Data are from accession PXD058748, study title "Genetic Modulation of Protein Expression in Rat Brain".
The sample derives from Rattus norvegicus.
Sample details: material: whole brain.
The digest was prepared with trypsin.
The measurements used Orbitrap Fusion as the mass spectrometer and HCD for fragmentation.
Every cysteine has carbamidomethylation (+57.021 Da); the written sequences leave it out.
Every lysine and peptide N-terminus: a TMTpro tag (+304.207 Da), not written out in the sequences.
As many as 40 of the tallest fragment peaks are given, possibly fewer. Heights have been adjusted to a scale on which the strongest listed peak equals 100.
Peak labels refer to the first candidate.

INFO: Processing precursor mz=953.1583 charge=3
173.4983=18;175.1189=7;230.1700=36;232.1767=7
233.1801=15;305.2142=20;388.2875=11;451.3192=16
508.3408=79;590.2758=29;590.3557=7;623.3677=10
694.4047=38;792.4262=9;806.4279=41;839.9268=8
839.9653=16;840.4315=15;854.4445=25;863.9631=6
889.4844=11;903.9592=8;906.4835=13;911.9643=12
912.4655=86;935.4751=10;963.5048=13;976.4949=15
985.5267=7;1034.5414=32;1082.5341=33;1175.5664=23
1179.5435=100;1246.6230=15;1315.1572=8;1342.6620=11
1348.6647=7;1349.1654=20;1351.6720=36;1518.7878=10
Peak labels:
b7: 1179.5435
b10++: 912.4655
y2: 508.3408
b4: 806.4279
y4: 694.4047
b14++: 1082.5341
y8: 1034.5414
b7++: 590.2758
b16++: 1175.5664
cleaved tag: 305.2142
y1: 451.3192
y11++: 839.9653
y10: 1246.6230
b12++: 976.4949
y6: 906.4835
y7: 963.5048
y3: 623.3677
b5: 935.4751
b10-NH3++: 903.9592
b2: 590.3557
Possible identities:
1) ERSEEEDKPDAGPDADGK	0.99
PTMs: only the fixed ones; Calculated monoisotopic mass: 2856.4559 Da; Matched intensity: 69%; Bond coverage: 12 of 17; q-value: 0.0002; From protein: A-kinase anchor protein 12 (Akap12, Q5QD51); Location: 1464-1481